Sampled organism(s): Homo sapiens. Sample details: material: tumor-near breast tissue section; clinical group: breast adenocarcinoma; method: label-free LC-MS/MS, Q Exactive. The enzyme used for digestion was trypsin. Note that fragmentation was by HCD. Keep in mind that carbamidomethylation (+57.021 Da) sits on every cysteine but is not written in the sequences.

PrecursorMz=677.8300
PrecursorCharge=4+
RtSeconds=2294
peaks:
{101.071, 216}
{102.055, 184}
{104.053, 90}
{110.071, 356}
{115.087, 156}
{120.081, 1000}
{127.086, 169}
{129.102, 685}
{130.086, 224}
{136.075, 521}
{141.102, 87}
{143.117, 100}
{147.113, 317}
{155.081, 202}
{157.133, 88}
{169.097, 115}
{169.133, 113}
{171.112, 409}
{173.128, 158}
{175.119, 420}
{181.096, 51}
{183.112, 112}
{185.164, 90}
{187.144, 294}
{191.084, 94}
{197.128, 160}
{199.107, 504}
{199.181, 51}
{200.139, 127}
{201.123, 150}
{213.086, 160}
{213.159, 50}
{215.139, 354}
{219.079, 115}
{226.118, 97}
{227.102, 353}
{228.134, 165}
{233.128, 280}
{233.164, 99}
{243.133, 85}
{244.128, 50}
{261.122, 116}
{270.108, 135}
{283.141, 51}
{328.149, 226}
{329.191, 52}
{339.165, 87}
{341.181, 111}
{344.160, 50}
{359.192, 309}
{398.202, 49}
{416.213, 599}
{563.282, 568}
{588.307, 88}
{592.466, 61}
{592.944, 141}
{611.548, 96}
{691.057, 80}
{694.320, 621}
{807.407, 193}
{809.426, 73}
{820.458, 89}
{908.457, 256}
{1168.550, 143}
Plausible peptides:
- TPELN[Deamidated]LDQFHDKTPYTIMFGPDK 45%
- TPELNLDQ[Deamidated]FHDKTPYTIMFGPDK 25%
- TPELNLDQFHDKTPYTIMFGPDK at M+1 20%
Protein match: Calnexin (CANX, P27824)
Taxon: Homo sapiens
Observed mass: 2707.291 Da
Annotated peaks for the first candidate: 120.081 (imm(F)); 129.102 (y1-H2O); 694.320 (y6); 416.213 (y4); 563.282 (y5); 136.075 (imm(Y)); 199.107 (b2); 171.112 (a2); 110.071 (imm(H)); 215.139 (TI internal); 227.102 (PE internal); 147.113 (y1); 359.192 (y3); 187.144 (TI-CO internal); 233.128 (PY-CO internal); 908.457 (y8); 328.149 (b3); 130.086 (y1-NH3); 101.071 (imm(Q)); 155.081 (GP internal); 807.407 (y7); 102.055 (imm(E)); 127.086 (GP-CO internal); 197.128 (TI-H2O internal); 213.086 (PD internal); 270.108 (GPD internal); 261.122 (PY internal); 341.181 (y3-H2O); 104.053 (imm(M)); 243.133 (EL internal); 181.096 (b2-H2O); 244.128 (y2-H2O); 398.202 (y4-H2O)